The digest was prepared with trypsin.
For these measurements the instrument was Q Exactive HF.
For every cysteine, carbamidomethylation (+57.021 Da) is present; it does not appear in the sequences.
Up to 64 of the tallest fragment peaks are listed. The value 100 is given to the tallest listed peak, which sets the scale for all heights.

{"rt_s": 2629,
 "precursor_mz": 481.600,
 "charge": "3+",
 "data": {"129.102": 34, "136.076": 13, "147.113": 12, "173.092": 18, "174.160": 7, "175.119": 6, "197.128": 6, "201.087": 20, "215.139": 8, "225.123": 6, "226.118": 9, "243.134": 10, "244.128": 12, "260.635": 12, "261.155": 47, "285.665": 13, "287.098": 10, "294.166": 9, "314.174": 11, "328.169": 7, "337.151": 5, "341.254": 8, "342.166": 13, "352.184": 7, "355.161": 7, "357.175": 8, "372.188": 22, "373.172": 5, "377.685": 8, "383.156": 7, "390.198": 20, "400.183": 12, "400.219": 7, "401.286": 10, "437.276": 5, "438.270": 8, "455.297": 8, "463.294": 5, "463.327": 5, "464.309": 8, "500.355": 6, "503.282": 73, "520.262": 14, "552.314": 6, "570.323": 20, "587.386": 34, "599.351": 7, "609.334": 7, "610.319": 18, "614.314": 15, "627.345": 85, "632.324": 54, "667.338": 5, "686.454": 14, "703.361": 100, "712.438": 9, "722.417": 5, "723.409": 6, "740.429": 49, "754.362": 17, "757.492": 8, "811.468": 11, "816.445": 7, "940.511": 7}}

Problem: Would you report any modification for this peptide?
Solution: Negative.

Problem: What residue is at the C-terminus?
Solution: Lysine [K].

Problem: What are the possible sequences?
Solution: KVLNDGLAELENK (99%)

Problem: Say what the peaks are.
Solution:
| m/z | ion |
|---|---|
| 703.361 | y6 |
| 627.345 | b6 |
| 503.282 | y4 |
| 632.324 | y5 |
| 740.429 | b7 |
| 261.155 | y2 |
| 129.102 | y1-18 |
| 372.188 | y3-18 |
| 390.198 | y3 |
| 201.087 | internal AE |
| 570.323 | b5 |
| 610.319 | b6-17 |
| 173.092 | internal AE-28 |
| 614.314 | y5-18 |
| 285.665 | b5^2 |
| 147.113 | y1 |
| 244.128 | y2-17 |
| 400.183 | internal LNDG |
| 811.468 | b8 |
| 314.174 | b6^2 |
| 287.098 | internal NDG |
| 243.134 | internal EL |
| 712.438 | a7 |
| 357.175 | internal LEN |
| 341.254 | b3 |
| 215.139 | internal EL-28 |
| 455.297 | b4 |
| 438.270 | b4-17 |
| 609.334 | b6-18 |
| 816.445 | y7 |
| 940.511 | b9 |
| 599.351 | a6 |
| 352.184 | y6^2 |
| 552.314 | b5-18 |
| 723.409 | b7-17 |
| 225.123 | internal EL-18 |
| 722.417 | b7-18 |
| 373.172 | y3-17 |

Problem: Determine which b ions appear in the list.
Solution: b3, b4, b5, b6, b7, b8 and b9.

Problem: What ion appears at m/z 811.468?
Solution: For m/z 811.468, the assignment is b8: the first 8 residues (KVLNDGLA), charge 1+.

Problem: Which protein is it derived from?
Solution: L-lactate dehydrogenase (ldh, P56511, Lactiplantibacillus pentosus), residues 308 to 320 (shared; other genes: 1).